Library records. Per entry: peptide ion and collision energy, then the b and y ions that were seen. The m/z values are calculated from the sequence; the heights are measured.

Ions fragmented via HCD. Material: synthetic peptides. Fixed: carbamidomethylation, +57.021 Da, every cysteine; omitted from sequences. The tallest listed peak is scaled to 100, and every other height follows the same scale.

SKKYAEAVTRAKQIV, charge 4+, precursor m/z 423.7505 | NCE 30
* [118.086, 100.0] y1
* [216.134, 56.7] b2
* [231.170, 26.9] y2
* [254.150, 11.9] b4++
* [289.668, 17.9] b5++
* [344.229, 13.4] b3
* [354.190, 14.9] b6++
* [378.880, 7.5] b10+++
* [389.708, 19.4] b7++
* [402.559, 10.4] b11+++
* [408.259, 31.3] y7++
* [439.243, 22.4] b8++
* [445.258, 46.3] b12+++
* [457.793, 20.9] y8++
* [487.944, 55.2] b13+++
* [492.956, 19.4] y13+++
* [493.311, 62.7] y9++
* [507.293, 19.4] b4
* [525.639, 20.9] b14+++
* [535.654, 10.4] y14+++
* [557.833, 29.9] y10++
* [567.817, 7.5] b10++
* [578.330, 19.4] b5
* [593.351, 19.4] y11++
* [603.336, 14.9] b11++
* [667.383, 85.1] b12++
* [674.883, 6.0] y12++
* [707.372, 9.0] b6
* [731.412, 28.4] b13++
* [778.409, 11.9] b7
* [815.510, 9.0] y7

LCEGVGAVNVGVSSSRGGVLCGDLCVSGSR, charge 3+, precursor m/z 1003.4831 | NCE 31
* [175.119, 10.8] y1
* [274.122, 28.4] b2
* [403.165, 6.8] b3
* [406.204, 4.1] y4
* [460.186, 13.5] b4
* [505.273, 2.7] y5
* [559.254, 4.1] b5
* [665.304, 5.4] y6
* [778.388, 31.1] y7
* [883.917, 2.7] y17++
* [927.433, 17.6] y18++
* [950.436, 8.1] y9
* [976.967, 5.4] y19++
* [1005.478, 45.9] y20++
* [1055.012, 9.5] y21++
* [1110.467, 4.1] y10
* [1112.034, 45.9] y22++
* [1161.568, 31.1] y23++
* [1197.087, 16.2] y24++
* [1223.551, 9.5] y11
* [1225.597, 100.0] y25++
* [1275.132, 16.2] y26++
* [1303.642, 35.1] y27++
* [1368.164, 23.0] y28++
* [1436.662, 5.4] y14

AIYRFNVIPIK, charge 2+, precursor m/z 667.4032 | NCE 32
* [147.113, 37.0] y1
* [185.128, 2.0] b2
* [260.197, 11.0] y2
* [357.250, 88.0] y3
* [383.206, 5.0] b6++
* [432.740, 9.0] b7++
* [470.334, 5.0] y4
* [489.282, 3.0] b8++
* [504.293, 2.0] b4
* [537.808, 3.0] b9++
* [575.343, 2.0] y9++
* [765.404, 13.0] b6
* [864.473, 54.0] b7
* [977.557, 100.0] b8
* [1149.678, 1.0] y9
* [1187.693, 11.0] b10

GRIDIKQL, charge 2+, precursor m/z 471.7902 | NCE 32
* [132.102, 10.0] y1
* [214.130, 4.0] b2
* [260.160, 11.0] y2
* [327.214, 1.0] b3
* [342.214, 3.0] b6++
* [388.255, 4.0] y3
* [406.243, 41.0] b7++
* [442.241, 87.0] b4
* [501.340, 5.0] y4
* [555.325, 41.0] b5
* [683.420, 100.0] b6
* [811.478, 3.0] b7

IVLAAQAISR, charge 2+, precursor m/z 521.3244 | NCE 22
* [175.119, 2.0] y1
* [213.160, 81.0] b2
* [262.151, 9.0] y2
* [323.188, 2.0] y6++
* [326.244, 23.0] b3
* [375.235, 6.0] y3
* [397.281, 11.0] b4
* [415.248, 48.0] y8++
* [446.272, 10.0] y4
* [464.782, 6.0] y9++
* [468.318, 6.0] b5
* [574.331, 17.0] y5
* [596.377, 3.0] b6
* [645.368, 35.0] y6
* [667.414, 3.0] b7
* [716.405, 45.0] y7
* [780.498, 2.0] b8
* [829.489, 100.0] y8
* [928.557, 4.0] y9

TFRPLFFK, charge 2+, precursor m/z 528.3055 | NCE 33
* [147.113, 53.0] y1
* [249.123, 3.0] b2
* [294.181, 44.0] y2
* [308.184, 3.0] b5++
* [381.719, 4.0] b6++
* [405.224, 22.0] b3
* [441.250, 12.0] y3
* [455.253, 2.0] b7++
* [477.782, 4.0] y7++
* [502.277, 1.0] b4
* [554.334, 1.0] y4
* [615.361, 41.0] b5
* [651.386, 10.0] y5
* [762.430, 100.0] b6
* [807.488, 8.0] y6
* [909.498, 39.0] b7
* [954.556, 3.0] y7

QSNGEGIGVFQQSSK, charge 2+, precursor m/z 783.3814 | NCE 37
* [147.113, 22.0] y1
* [216.098, 30.0] b2
* [234.145, 29.0] y2
* [321.177, 54.0] y3
* [330.141, 7.0] b3
* [387.162, 13.0] b4
* [449.235, 52.0] y4
* [516.205, 3.0] b5
* [573.226, 2.0] b6
* [577.294, 33.0] y5
* [724.362, 84.0] y6
* [743.332, 2.0] b8
* [823.431, 15.0] y7
* [880.452, 100.0] y8
* [993.536, 12.0] y9
* [1050.558, 35.0] y10
* [1179.600, 4.0] y11
* [1236.622, 7.0] y12
* [1350.665, 3.0] y13
* [1437.697, 2.0] y14

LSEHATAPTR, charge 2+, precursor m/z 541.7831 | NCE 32
* [175.119, 10.0] y1
* [201.123, 5.0] b2
* [373.219, 20.0] y3
* [377.204, 91.0] y7++
* [441.725, 20.0] y8++
* [444.257, 21.0] y4
* [467.225, 19.0] b4
* [485.241, 55.0] y9++
* [538.262, 17.0] b5
* [545.304, 80.0] y5
* [616.341, 100.0] y6
* [639.310, 5.0] b6
* [710.347, 5.0] b7
* [753.400, 28.0] y7
* [882.443, 10.0] y8
* [908.447, 1.0] b9
* [969.475, 6.0] y9

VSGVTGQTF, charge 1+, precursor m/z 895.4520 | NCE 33
* [166.086, 58.0] y1
* [187.108, 24.0] b2
* [244.129, 100.0] b3
* [267.134, 84.0] y2
* [343.198, 69.0] b4
* [395.193, 19.0] y3
* [444.245, 47.0] b5
* [452.214, 13.0] y4
* [501.267, 37.0] b6
* [553.262, 39.0] y5
* [629.325, 55.0] b7
* [730.373, 26.0] b8

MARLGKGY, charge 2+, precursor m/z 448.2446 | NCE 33
* [182.081, 100.0] y1
* [203.085, 8.0] b2
* [239.103, 59.0] y2
* [329.197, 8.0] b6++
* [357.708, 50.0] b7++
* [359.186, 25.0] b3
* [382.724, 7.0] y7++
* [424.219, 5.0] y4
* [472.270, 8.0] b4
* [529.292, 26.0] b5
* [537.303, 5.0] y5
* [657.386, 89.0] b6
* [693.404, 16.0] y6
* [714.408, 27.0] b7
* [764.441, 49.0] y7